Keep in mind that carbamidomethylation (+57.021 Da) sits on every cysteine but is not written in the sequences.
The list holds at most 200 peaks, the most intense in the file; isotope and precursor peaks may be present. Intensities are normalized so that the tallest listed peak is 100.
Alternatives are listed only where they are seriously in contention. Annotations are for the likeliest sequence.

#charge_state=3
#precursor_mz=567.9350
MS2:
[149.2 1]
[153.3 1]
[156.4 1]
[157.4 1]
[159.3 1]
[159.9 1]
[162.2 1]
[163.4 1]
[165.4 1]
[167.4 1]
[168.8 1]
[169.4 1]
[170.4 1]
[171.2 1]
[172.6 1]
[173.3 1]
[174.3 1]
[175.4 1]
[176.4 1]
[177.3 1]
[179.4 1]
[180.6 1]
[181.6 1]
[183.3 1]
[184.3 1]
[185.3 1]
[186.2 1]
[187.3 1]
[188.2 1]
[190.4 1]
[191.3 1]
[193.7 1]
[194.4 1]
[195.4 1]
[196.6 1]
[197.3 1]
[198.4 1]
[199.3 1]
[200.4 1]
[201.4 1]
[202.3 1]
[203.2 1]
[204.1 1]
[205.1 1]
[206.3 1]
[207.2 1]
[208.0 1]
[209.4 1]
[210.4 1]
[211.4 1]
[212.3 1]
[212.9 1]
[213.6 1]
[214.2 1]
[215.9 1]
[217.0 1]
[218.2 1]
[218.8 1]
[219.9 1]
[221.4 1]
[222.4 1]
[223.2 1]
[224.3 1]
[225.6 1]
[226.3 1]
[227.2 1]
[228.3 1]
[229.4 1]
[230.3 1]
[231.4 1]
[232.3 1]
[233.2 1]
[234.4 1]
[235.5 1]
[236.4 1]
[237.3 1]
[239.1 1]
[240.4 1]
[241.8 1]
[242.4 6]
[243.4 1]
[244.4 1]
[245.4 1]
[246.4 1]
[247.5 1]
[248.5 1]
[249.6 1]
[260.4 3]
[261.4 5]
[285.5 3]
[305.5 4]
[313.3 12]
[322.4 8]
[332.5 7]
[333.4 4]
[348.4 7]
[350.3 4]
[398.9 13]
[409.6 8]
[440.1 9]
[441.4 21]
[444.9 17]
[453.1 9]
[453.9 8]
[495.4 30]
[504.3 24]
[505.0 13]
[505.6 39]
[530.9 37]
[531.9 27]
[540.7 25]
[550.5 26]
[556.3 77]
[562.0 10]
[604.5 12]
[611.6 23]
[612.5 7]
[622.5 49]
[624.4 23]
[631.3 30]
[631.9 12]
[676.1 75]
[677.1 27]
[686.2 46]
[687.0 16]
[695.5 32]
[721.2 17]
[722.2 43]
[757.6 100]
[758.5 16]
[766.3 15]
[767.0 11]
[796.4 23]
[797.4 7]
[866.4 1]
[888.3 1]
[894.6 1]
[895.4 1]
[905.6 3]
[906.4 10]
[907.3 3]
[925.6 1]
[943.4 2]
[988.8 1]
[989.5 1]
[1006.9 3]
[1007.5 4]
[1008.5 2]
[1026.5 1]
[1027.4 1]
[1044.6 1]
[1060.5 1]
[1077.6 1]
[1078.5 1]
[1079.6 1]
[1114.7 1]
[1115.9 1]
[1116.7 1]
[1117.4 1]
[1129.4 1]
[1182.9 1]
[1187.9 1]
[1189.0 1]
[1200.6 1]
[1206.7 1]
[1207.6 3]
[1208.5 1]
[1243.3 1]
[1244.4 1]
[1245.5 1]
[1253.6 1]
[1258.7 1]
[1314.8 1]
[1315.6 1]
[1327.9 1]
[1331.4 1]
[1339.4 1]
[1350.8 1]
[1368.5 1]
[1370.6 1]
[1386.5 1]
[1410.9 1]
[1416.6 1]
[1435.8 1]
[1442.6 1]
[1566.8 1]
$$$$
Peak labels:
* 261.4 = y2
* 332.5 = y3
* 495.4 = y4
* 624.4 = y5
* 695.5 = y6
* 348.4 = y6²⁺
* 796.4 = y7
* 398.9 = y7²⁺
* 631.3 = y11²⁺
* 766.3 = y14²⁺
* 242.4 = b3
* 313.3 = b4
* 441.4 = b5
* 906.4 = b9
* 1007.5 = b10
* 504.3 = b10²⁺
* 1207.6 = b12
* 604.5 = b12²⁺
* 686.2 = b13²⁺
* 622.5 = y11-H2O²⁺
* 757.6 = y14-H2O²⁺
* 444.9 = b9-H2O²⁺
* 530.9 = b11-H2O²⁺
* 562.0 = p-H2O³⁺
* 797.4 = y7 isotope
* 907.3 = b9 isotope
* 1008.5 = b10 isotope
* 1208.5 = b12 isotope
Peptide call: GLAAQGCTFTAEYANK
Probability correct: 99%
Elemental formula: C73H112N20O25S; Error: +0.2 ppm; Intensity explained: 50%; Bonds covered: 10 of 15; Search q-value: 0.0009; Source protein: Carboxysome assembly protein CcmM (ccmM, O30711); Protein positions: 240-255

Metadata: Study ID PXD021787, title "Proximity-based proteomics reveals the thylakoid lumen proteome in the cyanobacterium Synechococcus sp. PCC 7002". Organisms in this study: Synechococcus sp. and Picosynechococcus sp. PCC 7002. The sample: strain: PCC 7002; material: cells; medium: A+ medium, 37 °C, continuous light; treatment: biotin-phenol 2.5 mM 30 min then H2O2 10 mM 1 min (APEX2 labelling); extract: streptavidin enrichment of biotinylated proteins, on-bead trypsin digest. enzyme=trypsin. Recorded on Q Exactive HF-X. Expect fragment mass errors of up to 0.5 m/z.